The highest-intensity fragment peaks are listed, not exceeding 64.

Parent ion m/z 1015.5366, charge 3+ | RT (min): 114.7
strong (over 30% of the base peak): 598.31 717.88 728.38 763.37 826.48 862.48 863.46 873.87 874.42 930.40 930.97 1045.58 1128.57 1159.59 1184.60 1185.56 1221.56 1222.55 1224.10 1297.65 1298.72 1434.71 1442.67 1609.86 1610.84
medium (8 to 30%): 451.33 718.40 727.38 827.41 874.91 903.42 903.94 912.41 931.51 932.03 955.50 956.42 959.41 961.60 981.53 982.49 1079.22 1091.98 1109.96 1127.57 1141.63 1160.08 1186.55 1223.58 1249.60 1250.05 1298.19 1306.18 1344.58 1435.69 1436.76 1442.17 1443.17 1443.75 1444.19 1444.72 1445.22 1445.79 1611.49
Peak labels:
  451.33 y1
  598.31 y2
  717.88 y10++
  727.38 y3
  728.38 y16+++
  763.37 b4
  826.48 y4
  827.41 y4 iso1
  862.48 b5
  863.46 b5 iso1
  874.42 b12++
  903.42 y13-H2O++
  912.41 y13++
  930.97 b13++
  955.50 y5
  959.41 b14++
  981.53 a6
  1045.58 b16++
  1091.98 y16++
  1109.96 b17++
  1127.57 y7
  1141.63 y17++
  1159.59 b18++
  1184.60 y8
  1185.56 y8 iso1
  1221.56 b8
  1222.55 b8 iso1
  1224.10 b19++
  1249.60 y19++
  1297.65 y9
  1306.18 y20++
  1434.71 y10
  1435.69 y10 iso1
  1610.84 b11
Best candidate: (tmtpro)-EISEVFPDQ(deam)FIHLGGDEVEFK(tmtpro)
Assignment confidence: moderate
Neutral mass: 3043.588 Da

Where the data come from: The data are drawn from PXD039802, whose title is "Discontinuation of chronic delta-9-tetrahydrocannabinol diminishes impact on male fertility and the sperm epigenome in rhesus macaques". Sample from Macaca mulatta. Sample details: run type: fraction series; material: seminal fluid; mixed conditions: pre-THC, moderate THC, heavy THC and post-discontinuation samples plus pooled reference. Enzymatic digestion was performed using trypsin. Instrument for these spectra: Orbitrap Fusion. MS2 resolution: low (0.5 m/z tolerance).